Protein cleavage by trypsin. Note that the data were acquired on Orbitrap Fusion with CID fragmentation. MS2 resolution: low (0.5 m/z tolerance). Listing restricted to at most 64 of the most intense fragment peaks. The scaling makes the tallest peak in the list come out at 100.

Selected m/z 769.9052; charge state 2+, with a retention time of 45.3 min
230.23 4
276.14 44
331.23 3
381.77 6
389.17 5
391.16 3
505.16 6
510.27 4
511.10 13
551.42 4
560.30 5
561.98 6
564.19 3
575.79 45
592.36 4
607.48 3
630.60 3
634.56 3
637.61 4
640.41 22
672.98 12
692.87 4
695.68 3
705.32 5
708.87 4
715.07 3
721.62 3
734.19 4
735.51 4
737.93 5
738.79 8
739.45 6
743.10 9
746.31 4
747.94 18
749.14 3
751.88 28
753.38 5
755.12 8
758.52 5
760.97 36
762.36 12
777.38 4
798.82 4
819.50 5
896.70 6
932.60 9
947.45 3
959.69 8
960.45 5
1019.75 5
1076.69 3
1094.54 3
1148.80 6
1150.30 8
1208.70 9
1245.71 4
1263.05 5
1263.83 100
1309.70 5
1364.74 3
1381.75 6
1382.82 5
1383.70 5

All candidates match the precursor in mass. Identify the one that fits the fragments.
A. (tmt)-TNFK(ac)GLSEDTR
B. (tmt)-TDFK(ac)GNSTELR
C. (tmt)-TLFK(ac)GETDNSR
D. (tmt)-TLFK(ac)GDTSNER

Candidate A.

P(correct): 0.99
Identified fragments:
276.14: y2
391.16: y3
607.48: y5
777.38: y7
947.45: y8
1094.54: y9
1208.70: y10
331.23: b1
592.36: b3
762.36: b4
819.50: b5
932.60: b6
1019.75: b7
1148.80: b8
1263.83: b9
1364.74: b10
1076.69: y9-H2O
1245.71: b9-H2O
760.97: p-H2O++